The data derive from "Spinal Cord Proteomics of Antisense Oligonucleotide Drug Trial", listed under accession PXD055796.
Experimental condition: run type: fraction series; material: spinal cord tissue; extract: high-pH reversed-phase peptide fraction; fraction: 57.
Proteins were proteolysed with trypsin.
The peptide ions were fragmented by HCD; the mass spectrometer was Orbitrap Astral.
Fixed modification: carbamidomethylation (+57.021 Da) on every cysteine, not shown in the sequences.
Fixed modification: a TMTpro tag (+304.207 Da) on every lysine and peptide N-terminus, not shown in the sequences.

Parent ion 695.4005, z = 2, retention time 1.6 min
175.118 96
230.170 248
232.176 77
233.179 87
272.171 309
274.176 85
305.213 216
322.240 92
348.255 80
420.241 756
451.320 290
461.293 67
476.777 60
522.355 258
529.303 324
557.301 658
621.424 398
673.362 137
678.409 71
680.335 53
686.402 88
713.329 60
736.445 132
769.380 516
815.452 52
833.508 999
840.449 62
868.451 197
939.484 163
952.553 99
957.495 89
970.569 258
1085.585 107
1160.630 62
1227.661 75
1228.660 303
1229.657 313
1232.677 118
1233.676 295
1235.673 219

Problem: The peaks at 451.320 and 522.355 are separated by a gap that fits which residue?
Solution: The distance between the peaks is 71.035, which fits the residue mass of alanine (A), 71.037.

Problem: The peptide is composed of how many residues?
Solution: It contains 7 residues.

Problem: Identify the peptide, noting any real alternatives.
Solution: DHPDVAK (99%)

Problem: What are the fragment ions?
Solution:
305.21 → cleaved tag
420.24 → b1
451.32 → y1
476.78 → y6-H2O²⁺
522.36 → y2
529.30 → a2
557.30 → b2
621.42 → y3
686.40 → prec-H2O²⁺
736.45 → y4
769.38 → b4
833.51 → y5
840.45 → a5
868.45 → b5
939.48 → b6
952.55 → y6-H2O
970.57 → y6

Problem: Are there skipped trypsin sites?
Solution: None.

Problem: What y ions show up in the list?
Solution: y1, y2, y3, y4, y5 and y6.